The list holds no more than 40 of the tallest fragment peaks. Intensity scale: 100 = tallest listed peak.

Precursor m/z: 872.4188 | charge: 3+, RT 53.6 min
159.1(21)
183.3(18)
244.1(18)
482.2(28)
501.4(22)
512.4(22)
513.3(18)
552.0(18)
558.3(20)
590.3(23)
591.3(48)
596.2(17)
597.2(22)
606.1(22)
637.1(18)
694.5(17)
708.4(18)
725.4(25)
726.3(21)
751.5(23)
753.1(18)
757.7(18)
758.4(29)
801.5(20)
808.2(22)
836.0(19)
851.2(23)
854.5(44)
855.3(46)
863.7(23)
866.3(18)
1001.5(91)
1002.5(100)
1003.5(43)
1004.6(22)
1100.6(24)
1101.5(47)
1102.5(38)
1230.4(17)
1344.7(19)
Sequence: YKGQ[Deamidated]IPIWDVANEVFEENGSYR, 60%
Neutral mass: 2614.235 Da
Peak annotations:
482.2,y4
596.2,y5
725.4,y6
854.5,y7
1001.5,y8
501.4,y8^2
1100.6,y9
757.7,y13^2
591.3,b5
801.5,b7
552.0,b9^2
637.1,b11^2
758.4,b13^2
808.2,b14^2
159.1,imm. W

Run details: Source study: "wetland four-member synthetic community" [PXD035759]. The sample: organism: Ruminiclostridium cellulolyticum + Desulfovibrio vulgaris + Methanospirillum hungatei + Methanosaeta concilii; strain: H10 + Hildenborough + JF-1 + GP6; material: cells (quad-culture cell pellet); medium: modified VM medium with 10 g/L cellulose. The sample was digested using trypsin. Acquisition: HCD on LTQ Orbitrap Elite. Fragment m/z values are accurate only to about 0.5.